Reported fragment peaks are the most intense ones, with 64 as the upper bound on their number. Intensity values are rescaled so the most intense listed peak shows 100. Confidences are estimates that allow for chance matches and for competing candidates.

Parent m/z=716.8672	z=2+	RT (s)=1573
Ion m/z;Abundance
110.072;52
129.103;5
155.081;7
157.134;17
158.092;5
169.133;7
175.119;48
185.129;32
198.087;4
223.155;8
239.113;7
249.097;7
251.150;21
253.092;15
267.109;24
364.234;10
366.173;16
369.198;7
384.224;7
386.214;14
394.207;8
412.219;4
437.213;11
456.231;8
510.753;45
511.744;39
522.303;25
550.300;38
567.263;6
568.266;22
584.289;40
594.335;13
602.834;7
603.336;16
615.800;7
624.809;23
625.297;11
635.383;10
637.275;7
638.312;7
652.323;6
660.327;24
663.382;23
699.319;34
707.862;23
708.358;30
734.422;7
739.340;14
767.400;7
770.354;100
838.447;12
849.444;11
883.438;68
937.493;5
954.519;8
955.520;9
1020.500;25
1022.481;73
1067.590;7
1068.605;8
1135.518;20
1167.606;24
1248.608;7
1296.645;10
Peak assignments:
175.12 y1
369.20 y3
456.23 y4
584.29 y5
699.32 y6
770.35 y7
883.44 y8
1020.50 y9
510.75 y9^2
1135.52 y10
568.27 y10^2
1248.61 y11
624.81 y11^2
660.33 y12^2
185.13 b2
550.30 b5
663.38 b6
734.42 b7
849.44 b8
158.09 y1-NH3
567.26 y5-NH3
615.80 y11-H2O^2
157.13 a2
522.30 a5
707.86 precursor-H2O^2
708.36 precursor-NH3^2
223.16 internal HL-CO
251.15 internal HL
253.09 internal DH
437.21 internal ALDH
110.07 immonium H
Call: LALDHLADQSGHR [very strong]
Modifications: none; Chemical formula: C60H97N21O20; Monoisotopic mass: 1431.7219 Da; Precursor error: -1.4 ppm; Share of listed intensity explained: 66%; Backbone bonds with an ion: 11 of 12; Species: Frankia alni; Stretches of unproven order: G11-H12

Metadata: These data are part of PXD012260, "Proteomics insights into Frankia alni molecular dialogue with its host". The sample analysed here came from Frankia alni ACN14a. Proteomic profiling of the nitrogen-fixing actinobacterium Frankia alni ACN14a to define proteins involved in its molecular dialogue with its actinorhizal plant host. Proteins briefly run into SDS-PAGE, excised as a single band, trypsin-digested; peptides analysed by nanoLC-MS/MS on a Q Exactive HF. Conditions of this sample: strain: ACN14a. Enzymatic digestion was performed using trypsin.